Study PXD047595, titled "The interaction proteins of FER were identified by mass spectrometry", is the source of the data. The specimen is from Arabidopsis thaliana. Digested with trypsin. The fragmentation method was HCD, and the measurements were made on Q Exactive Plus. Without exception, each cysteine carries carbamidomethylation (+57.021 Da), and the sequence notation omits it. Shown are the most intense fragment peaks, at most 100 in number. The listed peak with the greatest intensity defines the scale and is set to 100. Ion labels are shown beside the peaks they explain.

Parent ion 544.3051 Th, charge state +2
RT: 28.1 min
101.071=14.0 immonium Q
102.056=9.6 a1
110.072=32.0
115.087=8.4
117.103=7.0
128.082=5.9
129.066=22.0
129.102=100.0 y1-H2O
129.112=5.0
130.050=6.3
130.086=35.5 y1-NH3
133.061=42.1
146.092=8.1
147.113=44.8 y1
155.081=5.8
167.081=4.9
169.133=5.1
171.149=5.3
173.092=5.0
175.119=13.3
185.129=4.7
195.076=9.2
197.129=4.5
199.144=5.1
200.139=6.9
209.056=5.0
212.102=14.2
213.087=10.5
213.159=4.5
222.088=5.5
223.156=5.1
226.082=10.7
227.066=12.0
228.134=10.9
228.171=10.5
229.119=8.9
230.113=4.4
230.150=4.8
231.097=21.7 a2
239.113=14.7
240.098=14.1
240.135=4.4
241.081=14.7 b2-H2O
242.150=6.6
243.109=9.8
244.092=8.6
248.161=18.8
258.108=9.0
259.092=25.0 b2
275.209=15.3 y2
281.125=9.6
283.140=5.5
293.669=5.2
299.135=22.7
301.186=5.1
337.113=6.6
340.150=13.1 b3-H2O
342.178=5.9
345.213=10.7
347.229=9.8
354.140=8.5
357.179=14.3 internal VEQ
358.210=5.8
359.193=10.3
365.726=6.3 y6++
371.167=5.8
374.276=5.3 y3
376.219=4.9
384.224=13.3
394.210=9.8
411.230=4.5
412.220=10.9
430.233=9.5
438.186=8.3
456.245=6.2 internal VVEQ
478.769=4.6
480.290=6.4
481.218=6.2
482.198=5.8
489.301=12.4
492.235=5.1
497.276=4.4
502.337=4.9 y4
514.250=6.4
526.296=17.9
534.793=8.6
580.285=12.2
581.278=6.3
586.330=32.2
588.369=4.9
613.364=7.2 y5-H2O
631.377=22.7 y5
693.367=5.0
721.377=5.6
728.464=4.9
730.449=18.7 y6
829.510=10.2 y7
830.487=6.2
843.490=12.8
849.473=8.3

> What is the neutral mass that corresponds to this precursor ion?
By the relation M = (m/z − 1.00728) × 2, M is 1086.596 Da.

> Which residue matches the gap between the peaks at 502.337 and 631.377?
They sit 129.040 apart, and that matches glutamate (E) (residue mass 129.043).

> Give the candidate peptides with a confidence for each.
EEVVEQVKK
Confidence in the match: near certain, 99%

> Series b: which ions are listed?
b2.

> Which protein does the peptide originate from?
Probable mitochondrial-processing peptidase subunit beta, mitochondrial (MPPbeta, Q42290), residues 290 to 298; number of other genes with the same peptide: 1.

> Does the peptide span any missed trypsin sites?
1, namely after K8.

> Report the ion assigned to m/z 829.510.
The m/z 829.510 peak is y7, meaning the last 7 residues (VVEQVKK), charge 1+.